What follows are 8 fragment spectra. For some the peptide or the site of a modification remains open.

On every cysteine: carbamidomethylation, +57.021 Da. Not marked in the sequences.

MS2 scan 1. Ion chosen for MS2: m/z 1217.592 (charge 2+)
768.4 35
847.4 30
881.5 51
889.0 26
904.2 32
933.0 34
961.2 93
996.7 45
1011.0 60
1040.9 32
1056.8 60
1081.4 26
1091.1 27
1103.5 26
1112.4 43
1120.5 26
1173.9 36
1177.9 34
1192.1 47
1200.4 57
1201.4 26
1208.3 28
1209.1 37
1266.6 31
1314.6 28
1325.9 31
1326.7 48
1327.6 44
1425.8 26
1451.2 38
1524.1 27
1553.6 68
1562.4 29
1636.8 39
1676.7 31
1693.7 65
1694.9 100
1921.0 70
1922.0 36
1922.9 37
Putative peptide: S[+27.9949]LWVGGIGPNVSKDDLEEEFSK
Estimated confidence: very low
Other possibilities: [+27.9949]-SLWVGGIGPNVSKDDLEEEFSK, very low
Matched peaks, taking the likeliest candidate: 768.4 y6, 881.5 y7, 996.7 y8, 1326.7 y11, 1425.8 y12, 1636.8 y14, 1693.7 y15, 847.4 y15 2+, 904.2 y16 2+, 1921.0 y18, 961.2 y18 2+, 1103.5 y20 2+, 1327.6 y11 13C, 1922.0 y18 13C

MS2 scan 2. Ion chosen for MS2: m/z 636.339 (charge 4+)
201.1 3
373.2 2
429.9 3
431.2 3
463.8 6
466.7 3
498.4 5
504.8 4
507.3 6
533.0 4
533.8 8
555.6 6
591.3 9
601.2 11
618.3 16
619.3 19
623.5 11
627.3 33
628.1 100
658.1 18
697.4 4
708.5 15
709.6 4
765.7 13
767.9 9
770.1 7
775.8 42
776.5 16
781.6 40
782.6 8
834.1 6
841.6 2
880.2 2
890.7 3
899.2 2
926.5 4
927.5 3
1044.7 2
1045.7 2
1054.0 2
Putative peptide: SIVHPS[+27.9949]YNSNTLNNDIMLIKLK
Estimated confidence: very low
Other possibilities: [+27.9949]-SIVHPSYNSNTLNNDIMLIKLK, very low; SIVHPSYNS[+27.9949]NTLNNDIMLIKLK, very low
Matched peaks, taking the likeliest candidate: 429.9 y7 2+, 601.2 y10 2+, 658.1 y11 2+, 708.5 y12 2+, 765.7 y13 2+, 781.6 y20 3+, 201.1 b2, 926.5 b8, 463.8 b8 2+, 507.3 b9 2+, 841.6 y7-NH3

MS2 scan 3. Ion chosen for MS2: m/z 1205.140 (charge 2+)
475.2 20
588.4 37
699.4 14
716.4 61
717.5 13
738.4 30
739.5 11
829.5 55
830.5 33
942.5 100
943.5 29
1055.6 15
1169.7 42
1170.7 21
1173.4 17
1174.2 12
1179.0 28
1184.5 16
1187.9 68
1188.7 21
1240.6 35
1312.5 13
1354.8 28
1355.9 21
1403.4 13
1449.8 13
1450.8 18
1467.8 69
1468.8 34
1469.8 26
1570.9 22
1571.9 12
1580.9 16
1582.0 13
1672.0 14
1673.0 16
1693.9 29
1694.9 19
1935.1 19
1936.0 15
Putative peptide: [+42.0106]-NQILNLTTDNANILLQIDNAR
Estimated confidence: moderate
Other possibilities: nothing close
Matched peaks: 475.2 y4, 588.4 y5, 716.4 y6, 829.5 y7, 942.5 y8, 1169.7 y10, 1354.8 y12, 1469.8 y13, 1570.9 y14, 1672.0 y15, 738.4 b6, 1467.8 b13, 1580.9 b14, 1693.9 b15, 1935.1 b17, 699.4 y6-NH3, 1449.8 b13-H2O, 1450.8 b13-NH3, 1055.6 y9 or b9, 1240.6 y11 or b11, 717.5 y6 13C, 739.5 b6 13C, 830.5 y7 13C, 943.5 y8 13C, 1170.7 y10 13C, 1355.9 y12 13C, 1468.8 b13 13C, 1571.9 y14 13C, 1582.0 b14 13C, 1673.0 y15 13C, 1694.9 b15 13C, 1936.0 b17 13C

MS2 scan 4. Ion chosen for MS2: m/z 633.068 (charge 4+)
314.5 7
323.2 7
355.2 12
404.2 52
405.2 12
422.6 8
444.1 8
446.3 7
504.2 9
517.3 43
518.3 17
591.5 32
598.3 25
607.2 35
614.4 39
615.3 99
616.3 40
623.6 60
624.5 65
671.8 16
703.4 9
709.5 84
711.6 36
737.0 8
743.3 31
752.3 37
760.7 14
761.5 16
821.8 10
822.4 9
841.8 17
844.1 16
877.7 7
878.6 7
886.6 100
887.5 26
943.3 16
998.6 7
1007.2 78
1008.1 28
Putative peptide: no peptide assigned

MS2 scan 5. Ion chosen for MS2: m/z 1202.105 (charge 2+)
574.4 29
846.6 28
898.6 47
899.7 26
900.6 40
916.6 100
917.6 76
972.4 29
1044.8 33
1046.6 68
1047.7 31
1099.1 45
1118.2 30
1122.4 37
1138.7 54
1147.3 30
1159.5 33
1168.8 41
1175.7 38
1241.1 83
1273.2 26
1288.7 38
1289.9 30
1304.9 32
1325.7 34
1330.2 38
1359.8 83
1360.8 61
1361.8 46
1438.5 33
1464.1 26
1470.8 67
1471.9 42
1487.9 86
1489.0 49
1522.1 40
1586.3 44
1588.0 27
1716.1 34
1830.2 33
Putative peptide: [+26.0157]-LASYLDKVQALEEANNDLENK
Estimated confidence: high
Other possibilities: nothing close
Bond coverage: 8 of 20
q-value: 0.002
Protein's organism: Homo sapiens
Matched peaks: 846.6 y7, 1046.6 y9, 1175.7 y10, 1288.7 y11, 1359.8 y12, 1487.9 y13, 1830.2 y16, 972.4 y17 2+, 574.4 b5, 916.6 b8, 1044.8 b9, 898.6 b8-H2O, 1047.7 y9 13C, 1289.9 y11 13C, 1360.8 y12 13C, 1489.0 y13 13C

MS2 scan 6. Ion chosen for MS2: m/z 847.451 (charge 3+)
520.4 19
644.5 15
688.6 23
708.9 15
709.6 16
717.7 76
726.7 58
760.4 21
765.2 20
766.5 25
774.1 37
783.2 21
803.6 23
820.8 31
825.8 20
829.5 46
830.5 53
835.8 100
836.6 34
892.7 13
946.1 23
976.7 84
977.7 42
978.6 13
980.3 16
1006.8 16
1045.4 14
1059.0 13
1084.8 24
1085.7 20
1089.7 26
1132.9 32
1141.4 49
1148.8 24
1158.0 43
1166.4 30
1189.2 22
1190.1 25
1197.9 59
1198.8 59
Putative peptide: unknown

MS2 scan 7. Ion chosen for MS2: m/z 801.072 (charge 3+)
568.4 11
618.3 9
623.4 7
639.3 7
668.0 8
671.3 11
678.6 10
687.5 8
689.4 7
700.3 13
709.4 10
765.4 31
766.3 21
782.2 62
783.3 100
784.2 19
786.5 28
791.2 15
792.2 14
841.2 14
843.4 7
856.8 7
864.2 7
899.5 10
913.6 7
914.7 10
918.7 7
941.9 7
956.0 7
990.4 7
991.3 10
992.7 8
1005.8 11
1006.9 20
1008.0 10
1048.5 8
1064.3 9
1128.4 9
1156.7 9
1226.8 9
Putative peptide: AAGATWIQ[+0.9840]LDEPVLVM[+15.9949]DLEGQK
Estimated confidence: low
Other possibilities: nothing close
Matched peaks: 689.4 y6, 1048.5 y9, 687.5 y12 2+, 671.3 b7, 913.6 b9, 783.3 b15 2+, 914.7 b17 2+, 1064.3 b20 2+, 1128.4 b21 2+, 678.6 y12-H2O 2+, 1156.7 y21-H2O 2+, 782.2 b8-H2O

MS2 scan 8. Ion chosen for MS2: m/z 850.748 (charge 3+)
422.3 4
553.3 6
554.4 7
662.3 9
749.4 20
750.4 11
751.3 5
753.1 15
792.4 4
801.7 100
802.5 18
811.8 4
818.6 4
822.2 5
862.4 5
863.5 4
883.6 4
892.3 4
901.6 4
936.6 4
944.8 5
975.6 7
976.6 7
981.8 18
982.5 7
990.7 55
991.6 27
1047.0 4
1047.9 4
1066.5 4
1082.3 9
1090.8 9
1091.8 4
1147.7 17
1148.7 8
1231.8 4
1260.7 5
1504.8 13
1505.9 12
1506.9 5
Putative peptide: no reliable match

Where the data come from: Sampled organism(s): Arabidopsis thaliana. Protease for the digest: trypsin. Spectrometer: LTQ Orbitrap Velos. Fragments were measured at unit resolution, so match them within 0.5 m/z.